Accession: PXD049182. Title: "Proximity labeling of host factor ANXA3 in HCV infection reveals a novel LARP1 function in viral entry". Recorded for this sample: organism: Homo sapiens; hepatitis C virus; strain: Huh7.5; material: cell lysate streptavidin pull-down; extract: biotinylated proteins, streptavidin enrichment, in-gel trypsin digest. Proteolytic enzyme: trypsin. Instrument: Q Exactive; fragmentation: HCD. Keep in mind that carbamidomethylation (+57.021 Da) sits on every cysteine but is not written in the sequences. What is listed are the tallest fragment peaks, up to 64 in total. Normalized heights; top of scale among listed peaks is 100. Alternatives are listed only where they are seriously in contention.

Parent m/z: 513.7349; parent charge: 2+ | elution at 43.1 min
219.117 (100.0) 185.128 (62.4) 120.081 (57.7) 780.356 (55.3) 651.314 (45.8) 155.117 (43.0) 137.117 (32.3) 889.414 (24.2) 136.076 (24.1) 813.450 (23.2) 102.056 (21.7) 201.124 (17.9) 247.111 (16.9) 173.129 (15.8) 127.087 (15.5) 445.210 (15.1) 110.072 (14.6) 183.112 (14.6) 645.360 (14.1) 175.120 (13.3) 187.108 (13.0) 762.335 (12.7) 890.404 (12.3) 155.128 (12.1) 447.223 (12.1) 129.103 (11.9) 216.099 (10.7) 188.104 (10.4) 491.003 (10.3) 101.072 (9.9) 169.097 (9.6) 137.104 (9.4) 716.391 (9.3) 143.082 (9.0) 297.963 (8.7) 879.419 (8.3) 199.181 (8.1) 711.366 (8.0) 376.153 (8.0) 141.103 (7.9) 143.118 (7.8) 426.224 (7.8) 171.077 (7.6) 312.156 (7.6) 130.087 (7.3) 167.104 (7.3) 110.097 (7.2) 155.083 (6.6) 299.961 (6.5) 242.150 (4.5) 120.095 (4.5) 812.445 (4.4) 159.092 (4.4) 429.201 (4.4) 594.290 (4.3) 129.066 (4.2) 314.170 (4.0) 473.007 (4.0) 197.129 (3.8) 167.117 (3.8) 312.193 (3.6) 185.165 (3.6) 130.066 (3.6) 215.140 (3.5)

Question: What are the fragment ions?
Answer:
ion	m/z
E immonium	102.06
F immonium	120.08
y1-H2O	167.12
b2-CH4SO	183.11
y1	185.13
a2	219.12
b2	247.11
b3-CH4SO	312.16
b3	376.15
y3	447.22
y4	594.29
y5	651.31
y6-H2O	762.34
y6	780.36
y7	879.42

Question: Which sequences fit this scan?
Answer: M(+15.99)VEGFFDR(+10.01) (prob. 99%)